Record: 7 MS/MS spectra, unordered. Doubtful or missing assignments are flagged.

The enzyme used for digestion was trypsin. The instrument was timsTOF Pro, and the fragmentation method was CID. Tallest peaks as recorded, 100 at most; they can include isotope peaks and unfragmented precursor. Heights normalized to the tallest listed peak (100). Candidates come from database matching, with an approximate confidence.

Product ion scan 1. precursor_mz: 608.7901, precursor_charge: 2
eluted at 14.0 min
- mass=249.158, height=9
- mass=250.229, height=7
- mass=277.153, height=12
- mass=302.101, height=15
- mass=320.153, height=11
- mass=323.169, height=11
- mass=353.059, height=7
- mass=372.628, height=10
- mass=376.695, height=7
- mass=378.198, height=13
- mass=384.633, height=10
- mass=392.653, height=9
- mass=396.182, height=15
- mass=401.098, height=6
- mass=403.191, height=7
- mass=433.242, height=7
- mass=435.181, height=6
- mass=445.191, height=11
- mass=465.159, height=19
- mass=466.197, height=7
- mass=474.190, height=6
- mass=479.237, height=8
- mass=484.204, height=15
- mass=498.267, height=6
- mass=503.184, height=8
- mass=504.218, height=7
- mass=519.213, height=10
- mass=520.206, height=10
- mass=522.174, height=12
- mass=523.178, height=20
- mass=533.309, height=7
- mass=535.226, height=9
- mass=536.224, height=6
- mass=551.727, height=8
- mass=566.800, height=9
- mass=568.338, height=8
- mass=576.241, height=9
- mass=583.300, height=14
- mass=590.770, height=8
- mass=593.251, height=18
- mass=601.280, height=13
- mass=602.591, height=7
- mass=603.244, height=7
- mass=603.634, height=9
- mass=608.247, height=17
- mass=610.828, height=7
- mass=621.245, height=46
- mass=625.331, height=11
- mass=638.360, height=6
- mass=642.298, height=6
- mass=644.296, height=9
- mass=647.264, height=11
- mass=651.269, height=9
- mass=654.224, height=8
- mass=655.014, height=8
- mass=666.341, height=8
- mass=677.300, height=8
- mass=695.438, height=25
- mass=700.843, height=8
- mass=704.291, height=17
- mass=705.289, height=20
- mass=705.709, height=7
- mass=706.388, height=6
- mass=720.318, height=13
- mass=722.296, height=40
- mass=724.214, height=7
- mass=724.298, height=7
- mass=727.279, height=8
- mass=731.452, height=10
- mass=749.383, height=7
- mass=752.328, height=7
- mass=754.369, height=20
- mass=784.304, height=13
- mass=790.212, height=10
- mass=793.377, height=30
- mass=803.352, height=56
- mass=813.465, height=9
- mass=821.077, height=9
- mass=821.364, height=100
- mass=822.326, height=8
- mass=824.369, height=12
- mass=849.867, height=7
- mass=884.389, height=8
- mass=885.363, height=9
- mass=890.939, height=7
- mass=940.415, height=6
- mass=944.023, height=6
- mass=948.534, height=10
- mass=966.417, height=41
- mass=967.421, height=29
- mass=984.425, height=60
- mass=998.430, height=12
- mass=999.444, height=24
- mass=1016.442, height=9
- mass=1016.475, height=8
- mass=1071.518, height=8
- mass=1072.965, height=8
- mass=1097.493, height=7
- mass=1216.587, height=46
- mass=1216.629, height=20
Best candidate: TVDEGYGVYLT
Match confidence: 99%
Close rivals: none
Bonds covered: 4 of 10 | Measured neutral mass: 1215.566 Da
Ion assignments: 378.20 [y3-H2O], 433.24 [GVYL internal], 445.19 [b4], 465.16 [DEGY internal], 484.20 [b5-H2O], 647.26 [b6-H2O], 704.29 [b7-H2O], 722.30 [b7], 754.37 [y7-H2O], 803.35 [b8-H2O], 821.36 [b8], 966.42 [b9-H2O], 967.42 [b9-H2O isotope], 984.43 [b9]

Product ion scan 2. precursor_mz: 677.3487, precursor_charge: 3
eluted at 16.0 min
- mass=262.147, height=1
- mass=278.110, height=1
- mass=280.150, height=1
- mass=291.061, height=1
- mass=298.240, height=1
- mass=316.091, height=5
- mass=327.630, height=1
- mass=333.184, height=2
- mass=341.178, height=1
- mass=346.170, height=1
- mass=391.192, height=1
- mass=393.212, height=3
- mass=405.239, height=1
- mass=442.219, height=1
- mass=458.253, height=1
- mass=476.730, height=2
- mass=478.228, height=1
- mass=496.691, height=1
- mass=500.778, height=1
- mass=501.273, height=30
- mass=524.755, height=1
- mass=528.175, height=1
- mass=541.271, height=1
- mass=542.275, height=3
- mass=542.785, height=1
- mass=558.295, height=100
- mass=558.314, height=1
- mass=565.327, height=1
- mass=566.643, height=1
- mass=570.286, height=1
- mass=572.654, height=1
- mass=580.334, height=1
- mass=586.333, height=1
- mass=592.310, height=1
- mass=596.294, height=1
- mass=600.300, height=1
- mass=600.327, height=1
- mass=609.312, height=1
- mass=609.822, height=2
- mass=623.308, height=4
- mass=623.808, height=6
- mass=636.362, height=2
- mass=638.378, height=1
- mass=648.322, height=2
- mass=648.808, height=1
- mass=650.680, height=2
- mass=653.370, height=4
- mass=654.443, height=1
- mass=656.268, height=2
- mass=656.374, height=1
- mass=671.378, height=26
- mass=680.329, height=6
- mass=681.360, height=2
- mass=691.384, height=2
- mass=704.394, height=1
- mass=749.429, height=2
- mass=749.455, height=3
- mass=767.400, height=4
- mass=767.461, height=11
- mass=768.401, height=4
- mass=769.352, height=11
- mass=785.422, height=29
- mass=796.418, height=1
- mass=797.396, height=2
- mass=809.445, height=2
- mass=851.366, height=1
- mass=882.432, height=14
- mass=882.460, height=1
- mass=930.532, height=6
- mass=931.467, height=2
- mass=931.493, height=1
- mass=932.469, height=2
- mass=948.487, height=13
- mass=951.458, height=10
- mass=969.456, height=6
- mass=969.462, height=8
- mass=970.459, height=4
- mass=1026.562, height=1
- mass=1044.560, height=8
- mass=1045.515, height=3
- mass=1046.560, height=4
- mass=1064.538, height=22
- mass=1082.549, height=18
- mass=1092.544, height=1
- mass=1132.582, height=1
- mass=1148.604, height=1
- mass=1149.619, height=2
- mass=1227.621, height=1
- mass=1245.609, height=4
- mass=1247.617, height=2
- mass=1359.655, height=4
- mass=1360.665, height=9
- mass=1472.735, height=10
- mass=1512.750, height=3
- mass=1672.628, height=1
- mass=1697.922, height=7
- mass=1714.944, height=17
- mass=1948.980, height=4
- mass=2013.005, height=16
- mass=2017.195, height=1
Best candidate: AN[-17.0265]M[+15.9949]PDKIISLYNIGPAASR
Match confidence: 75%
Close rivals: none
Measured neutral mass: 2029.024 Da
Ion assignments: 262.15 [y2], 278.11 [YN internal], 316.09 [b3], 333.18 [y3], 341.18 [PDK internal], 391.19 [LYN internal], 393.21 [y8^2], 476.73 [b9-NH3^2], 478.23 [SLYN internal], 501.27 [y5], 528.18 [b5], 541.27 [y6-NH3], 558.30 [y6], 623.31 [b11^2], 653.37 [y7-H2O], 656.27 [b6], 671.38 [y7], 680.33 [b12^2], 767.40 [y8-H2O], 768.40 [y8-H2O isotope], 769.35 [b7], 785.42 [y8], 809.45 [y15^2], 882.43 [b8], 931.47 [y9-NH3], 931.49 [y17^2], 948.49 [y9], 951.46 [b9-H2O], 969.46 [b9], 970.46 [b9 isotope], 1064.54 [b10-H2O], 1082.55 [b10], 1148.60 [y11], 1245.61 [b11], 1359.66 [b12], 1472.74 [b13], 1512.75 [b14-NH3], 1697.92 [y16-NH3], 1714.94 [y16]

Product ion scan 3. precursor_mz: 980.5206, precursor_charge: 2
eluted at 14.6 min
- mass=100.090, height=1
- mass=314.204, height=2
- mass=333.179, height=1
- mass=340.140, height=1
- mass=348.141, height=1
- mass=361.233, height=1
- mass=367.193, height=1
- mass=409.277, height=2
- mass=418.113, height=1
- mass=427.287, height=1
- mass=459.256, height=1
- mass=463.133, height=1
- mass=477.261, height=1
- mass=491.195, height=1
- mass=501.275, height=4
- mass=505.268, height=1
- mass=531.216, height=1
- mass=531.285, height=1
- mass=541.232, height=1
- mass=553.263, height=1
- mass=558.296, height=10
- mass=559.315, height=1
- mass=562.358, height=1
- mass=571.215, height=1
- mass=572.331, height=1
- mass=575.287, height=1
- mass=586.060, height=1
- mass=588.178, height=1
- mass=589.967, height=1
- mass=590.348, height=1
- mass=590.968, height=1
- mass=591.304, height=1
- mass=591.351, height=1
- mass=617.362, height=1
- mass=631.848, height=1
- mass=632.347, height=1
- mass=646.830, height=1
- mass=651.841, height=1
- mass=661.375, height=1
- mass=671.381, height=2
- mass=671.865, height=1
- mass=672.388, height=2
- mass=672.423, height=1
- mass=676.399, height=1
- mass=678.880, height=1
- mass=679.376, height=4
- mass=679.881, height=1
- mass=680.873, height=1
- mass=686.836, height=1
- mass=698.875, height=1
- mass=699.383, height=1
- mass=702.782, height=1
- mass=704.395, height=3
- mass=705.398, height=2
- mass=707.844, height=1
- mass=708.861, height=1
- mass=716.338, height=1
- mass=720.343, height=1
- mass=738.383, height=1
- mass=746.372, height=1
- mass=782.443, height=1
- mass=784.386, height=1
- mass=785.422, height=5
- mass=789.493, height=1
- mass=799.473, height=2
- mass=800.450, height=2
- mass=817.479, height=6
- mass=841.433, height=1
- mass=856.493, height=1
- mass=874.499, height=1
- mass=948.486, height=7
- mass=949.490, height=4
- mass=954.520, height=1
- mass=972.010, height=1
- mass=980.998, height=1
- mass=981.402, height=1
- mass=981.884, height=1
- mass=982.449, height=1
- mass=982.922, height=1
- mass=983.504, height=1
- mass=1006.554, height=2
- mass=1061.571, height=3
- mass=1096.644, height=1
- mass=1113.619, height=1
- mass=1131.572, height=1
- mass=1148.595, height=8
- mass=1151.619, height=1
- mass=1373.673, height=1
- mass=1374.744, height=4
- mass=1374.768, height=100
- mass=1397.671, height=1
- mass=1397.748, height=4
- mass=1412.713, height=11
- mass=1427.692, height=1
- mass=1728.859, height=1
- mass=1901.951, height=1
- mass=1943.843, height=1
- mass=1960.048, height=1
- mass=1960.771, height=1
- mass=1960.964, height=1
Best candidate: NMPDKIISLYNIGPAASR
Match confidence: 90%
Close rivals: none
Bonds covered: 8 of 17 | Measured neutral mass: 1959.027 Da
Ion assignments: 314.20 [IIS internal], 427.29 [IISL internal], 501.28 [y5], 531.29 [y10^2], 558.30 [y6], 671.38 [y7], 672.39 [y7 isotope], 678.88 [y13-H2O^2], 679.38 [y13-NH3^2], 679.88 [y13-NH3^2 isotope], 785.42 [y8], 800.45 [y15-H2O^2], 841.43 [b16-NH3^2], 948.49 [y9], 949.49 [y9 isotope], 972.01 [parent-NH3^2], 1061.57 [y10], 1131.57 [y11-NH3], 1148.60 [y11], 1374.77 [y13]

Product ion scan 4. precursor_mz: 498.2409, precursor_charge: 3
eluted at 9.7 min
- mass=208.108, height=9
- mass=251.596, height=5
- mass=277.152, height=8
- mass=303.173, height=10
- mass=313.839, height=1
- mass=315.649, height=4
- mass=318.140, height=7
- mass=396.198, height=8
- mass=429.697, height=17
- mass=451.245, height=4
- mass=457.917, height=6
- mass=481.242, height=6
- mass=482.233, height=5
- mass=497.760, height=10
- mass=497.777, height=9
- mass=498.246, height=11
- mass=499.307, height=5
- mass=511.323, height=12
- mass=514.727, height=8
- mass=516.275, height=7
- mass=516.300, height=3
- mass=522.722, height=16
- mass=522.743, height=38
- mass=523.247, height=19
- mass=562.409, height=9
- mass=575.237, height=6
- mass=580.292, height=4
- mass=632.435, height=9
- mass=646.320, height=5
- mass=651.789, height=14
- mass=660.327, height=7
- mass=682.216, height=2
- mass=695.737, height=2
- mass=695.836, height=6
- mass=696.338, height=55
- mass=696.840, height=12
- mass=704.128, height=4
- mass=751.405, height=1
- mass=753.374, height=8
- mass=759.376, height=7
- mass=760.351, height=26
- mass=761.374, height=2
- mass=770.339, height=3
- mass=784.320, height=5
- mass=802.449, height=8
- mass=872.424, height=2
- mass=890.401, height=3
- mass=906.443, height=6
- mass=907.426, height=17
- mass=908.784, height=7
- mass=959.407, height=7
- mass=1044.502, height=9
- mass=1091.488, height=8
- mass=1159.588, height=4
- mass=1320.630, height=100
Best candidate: TAYLHFNEN[+0.9840]VQR
Match confidence: 85%
Close rivals: TAYLHFNENVQ[+0.9840]R (prob. 5%)
These differ only in where the modification sits.
Bonds covered: 8 of 11 | Measured neutral mass: 1491.701 Da
Ion assignments (top candidate): 303.17 [y2], 318.14 [b3-H2O], 498.25 [parent^3], 522.74 [y8^2], 523.25 [y8^2 isotope], 646.32 [y5], 696.34 [y11^2], 696.84 [y11^2 isotope], 760.35 [y6], 890.40 [y7-NH3], 907.43 [y7], 959.41 [b8-NH3], 1044.50 [y8], 1091.49 [b9], 1320.63 [y10]

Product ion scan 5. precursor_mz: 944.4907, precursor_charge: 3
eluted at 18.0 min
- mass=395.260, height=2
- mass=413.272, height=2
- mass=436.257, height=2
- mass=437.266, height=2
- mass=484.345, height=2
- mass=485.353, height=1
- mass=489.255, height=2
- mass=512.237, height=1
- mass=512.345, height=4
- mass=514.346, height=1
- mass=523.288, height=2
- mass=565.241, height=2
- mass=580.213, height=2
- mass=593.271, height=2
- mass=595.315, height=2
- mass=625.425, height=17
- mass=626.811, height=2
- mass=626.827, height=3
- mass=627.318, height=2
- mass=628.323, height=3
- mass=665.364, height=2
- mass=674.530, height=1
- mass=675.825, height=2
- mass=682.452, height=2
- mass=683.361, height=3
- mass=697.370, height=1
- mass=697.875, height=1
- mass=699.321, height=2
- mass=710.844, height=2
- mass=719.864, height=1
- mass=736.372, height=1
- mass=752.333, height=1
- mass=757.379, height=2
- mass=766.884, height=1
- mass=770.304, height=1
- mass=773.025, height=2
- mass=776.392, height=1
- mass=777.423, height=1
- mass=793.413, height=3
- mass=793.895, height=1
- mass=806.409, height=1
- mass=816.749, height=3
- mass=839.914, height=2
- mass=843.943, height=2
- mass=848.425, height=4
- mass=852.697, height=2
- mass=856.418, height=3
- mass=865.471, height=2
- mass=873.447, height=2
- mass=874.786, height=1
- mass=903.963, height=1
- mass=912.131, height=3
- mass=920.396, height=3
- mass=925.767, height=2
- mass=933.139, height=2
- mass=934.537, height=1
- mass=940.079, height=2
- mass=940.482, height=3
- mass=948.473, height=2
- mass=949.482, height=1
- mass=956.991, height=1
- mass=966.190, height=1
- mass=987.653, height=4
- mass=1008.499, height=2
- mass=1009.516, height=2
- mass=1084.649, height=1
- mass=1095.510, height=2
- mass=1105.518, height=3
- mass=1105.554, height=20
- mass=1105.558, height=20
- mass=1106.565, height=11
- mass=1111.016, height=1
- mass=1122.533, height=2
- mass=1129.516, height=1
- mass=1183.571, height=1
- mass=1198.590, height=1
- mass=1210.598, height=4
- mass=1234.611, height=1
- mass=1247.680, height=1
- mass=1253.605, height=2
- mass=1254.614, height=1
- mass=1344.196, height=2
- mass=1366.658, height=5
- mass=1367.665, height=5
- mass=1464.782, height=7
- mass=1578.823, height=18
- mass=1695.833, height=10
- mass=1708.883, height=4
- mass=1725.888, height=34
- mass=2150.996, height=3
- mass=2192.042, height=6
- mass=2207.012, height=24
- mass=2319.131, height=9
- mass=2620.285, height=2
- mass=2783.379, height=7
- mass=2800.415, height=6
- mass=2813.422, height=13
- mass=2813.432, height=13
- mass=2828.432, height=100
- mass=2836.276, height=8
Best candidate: VLLSVLGNHQGAGFANFPSQQAASAFAK isolated at M+1
Match confidence: 85%
Close rivals: none
Bonds covered: 13 of 27 | Measured neutral mass: 2830.450 Da (M+1 peak)
Ion assignments: 395.26 [b4-H2O], 413.27 [b4], 436.26 [y4], 484.35 [a5], 512.35 [b5], 523.29 [y5], 625.43 [b6], 626.83 [y12^2], 665.36 [y7], 682.45 [b7], 697.37 [b14^2], 697.88 [b14^2 isotope], 710.84 [y14-NH3^2], 776.39 [y8-NH3], 793.41 [y8], 848.43 [y17-NH3^2], 1008.50 [y10], 1105.56 [y11], 1106.57 [y11 isotope], 1234.61 [y12-H2O], 1366.66 [y13], 1367.67 [y13 isotope], 1464.78 [b15], 1578.82 [b16], 1695.83 [y17-NH3], 1708.88 [b17-NH3], 1725.89 [b17], 2319.13 [y23]

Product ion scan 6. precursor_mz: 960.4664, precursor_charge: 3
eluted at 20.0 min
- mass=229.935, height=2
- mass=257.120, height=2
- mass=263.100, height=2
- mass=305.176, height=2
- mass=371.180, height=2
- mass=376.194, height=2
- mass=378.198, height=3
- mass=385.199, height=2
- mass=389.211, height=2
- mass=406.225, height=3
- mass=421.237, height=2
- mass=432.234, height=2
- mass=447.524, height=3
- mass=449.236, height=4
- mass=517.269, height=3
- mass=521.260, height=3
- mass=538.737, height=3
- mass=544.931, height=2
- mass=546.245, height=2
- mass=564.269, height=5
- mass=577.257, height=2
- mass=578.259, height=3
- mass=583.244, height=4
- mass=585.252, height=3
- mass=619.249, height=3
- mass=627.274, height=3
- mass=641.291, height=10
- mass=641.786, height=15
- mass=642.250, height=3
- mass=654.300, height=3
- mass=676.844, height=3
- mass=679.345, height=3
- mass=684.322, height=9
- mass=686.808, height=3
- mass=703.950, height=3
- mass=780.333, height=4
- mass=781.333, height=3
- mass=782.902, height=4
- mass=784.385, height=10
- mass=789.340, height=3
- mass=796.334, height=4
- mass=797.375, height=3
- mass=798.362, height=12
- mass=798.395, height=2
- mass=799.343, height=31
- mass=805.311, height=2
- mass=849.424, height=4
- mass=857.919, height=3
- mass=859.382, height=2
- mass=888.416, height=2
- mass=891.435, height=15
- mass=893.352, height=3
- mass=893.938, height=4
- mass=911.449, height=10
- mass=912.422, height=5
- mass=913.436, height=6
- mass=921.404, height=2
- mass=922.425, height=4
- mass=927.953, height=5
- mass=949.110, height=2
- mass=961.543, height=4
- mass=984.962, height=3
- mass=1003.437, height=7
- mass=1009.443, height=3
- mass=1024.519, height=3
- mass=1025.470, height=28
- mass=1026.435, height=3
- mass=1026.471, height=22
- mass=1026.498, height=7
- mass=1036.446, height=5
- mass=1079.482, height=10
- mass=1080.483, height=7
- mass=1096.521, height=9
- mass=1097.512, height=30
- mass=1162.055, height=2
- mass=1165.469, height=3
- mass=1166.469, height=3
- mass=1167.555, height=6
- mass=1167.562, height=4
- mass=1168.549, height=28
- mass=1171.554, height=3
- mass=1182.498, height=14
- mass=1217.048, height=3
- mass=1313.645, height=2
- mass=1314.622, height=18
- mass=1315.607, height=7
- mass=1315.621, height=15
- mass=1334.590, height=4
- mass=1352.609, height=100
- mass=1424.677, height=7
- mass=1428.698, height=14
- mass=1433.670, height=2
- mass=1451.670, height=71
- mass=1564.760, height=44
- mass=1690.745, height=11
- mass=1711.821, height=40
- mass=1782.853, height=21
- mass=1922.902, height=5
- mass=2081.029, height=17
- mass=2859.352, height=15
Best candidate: YTLADGGGNAFDVAVIFAANIN[+0.9840]YDTGTK
Match confidence: 60%
Close rivals: YTLADGGGNAFDVAVIFAAN[+0.9840]INYDTGTK (prob. 15%); YTLADGGGNAFDVAVIFAANINYDTGTK isolated at M+1 (prob. 5%)
Measured neutral mass: 2878.377 Da
Ion assignments (top candidate): 263.10 [FD internal], 305.18 [y3], 378.20 [b3], 389.21 [y4-NH3], 406.23 [y4], 449.24 [b4], 521.26 [y5], 546.25 [b5-H2O], 564.27 [b5], 684.32 [y6], 799.34 [y7], 849.42 [y16^2], 912.42 [y8], 1009.44 [y9-NH3], 1079.48 [y10-H2O], 1080.48 [y10-H2O isotope], 1097.51 [y10], 1165.47 [b12-NH3], 1166.47 [b12-NH3 isotope], 1168.55 [y11], 1182.50 [b12], 1315.61 [y12], 1334.59 [b14-H2O], 1352.61 [b14], 1428.70 [y13], 1433.67 [b15-H2O], 1451.67 [b15], 1564.76 [b16], 1711.82 [b17], 1782.85 [b18], 2081.03 [b21]

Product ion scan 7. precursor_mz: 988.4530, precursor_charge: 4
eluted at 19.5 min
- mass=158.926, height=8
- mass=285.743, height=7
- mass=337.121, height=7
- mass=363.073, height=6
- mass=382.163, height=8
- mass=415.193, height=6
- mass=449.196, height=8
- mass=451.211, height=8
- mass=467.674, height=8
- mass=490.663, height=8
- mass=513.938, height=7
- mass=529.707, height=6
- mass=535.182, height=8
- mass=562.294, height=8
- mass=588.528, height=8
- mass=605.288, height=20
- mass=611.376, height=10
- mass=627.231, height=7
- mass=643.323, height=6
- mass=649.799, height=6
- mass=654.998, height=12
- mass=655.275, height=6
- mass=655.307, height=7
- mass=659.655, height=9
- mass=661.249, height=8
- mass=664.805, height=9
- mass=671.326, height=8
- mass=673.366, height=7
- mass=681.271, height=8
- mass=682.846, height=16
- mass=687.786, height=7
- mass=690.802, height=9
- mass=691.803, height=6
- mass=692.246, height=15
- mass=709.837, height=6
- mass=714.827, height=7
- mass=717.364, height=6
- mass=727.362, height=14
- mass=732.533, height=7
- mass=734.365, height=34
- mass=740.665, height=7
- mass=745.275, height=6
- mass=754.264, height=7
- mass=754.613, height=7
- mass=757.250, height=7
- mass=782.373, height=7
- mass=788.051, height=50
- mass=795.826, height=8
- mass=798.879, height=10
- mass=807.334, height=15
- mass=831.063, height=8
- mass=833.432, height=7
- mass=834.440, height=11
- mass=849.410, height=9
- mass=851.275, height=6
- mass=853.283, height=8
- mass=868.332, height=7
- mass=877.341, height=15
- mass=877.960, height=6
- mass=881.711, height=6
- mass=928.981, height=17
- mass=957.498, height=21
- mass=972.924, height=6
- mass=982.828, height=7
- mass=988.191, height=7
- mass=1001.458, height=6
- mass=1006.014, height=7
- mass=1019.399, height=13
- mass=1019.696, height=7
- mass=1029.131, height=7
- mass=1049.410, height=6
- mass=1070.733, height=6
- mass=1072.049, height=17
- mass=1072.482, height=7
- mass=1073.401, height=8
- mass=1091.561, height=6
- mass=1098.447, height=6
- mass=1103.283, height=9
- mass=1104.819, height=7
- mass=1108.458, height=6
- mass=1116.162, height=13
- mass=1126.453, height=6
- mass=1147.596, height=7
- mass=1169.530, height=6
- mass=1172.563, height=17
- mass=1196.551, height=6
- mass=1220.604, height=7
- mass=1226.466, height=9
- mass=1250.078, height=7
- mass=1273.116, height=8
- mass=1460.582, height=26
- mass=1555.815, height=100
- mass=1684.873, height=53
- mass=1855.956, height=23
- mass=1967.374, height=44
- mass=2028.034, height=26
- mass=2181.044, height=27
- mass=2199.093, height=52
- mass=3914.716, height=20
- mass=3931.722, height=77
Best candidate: YGLDGVDFDDEYAEYGNNGTAQPNDSSFVHLVTALR isolated at M+1
Match confidence: 45%
Close rivals: YGLDGVDFDDEYAEYGNNGTAQ[+0.9840]PNDSSFVHLVTALR (prob. 10%)
Either deamidation, or the instrument picked a heavier isotope.
Measured neutral mass: 3949.783 Da (M+1 peak)
Ion assignments (top candidate): 449.20 [b4], 605.29 [b6], 833.43 [y15-H2O^2], 877.96 [y16^2], 988.19 [parent^4], 1172.56 [y22-NH3^2], 1226.47 [b11], 1460.58 [b13], 1555.82 [y14], 1855.96 [y17], 2181.04 [y21-NH3]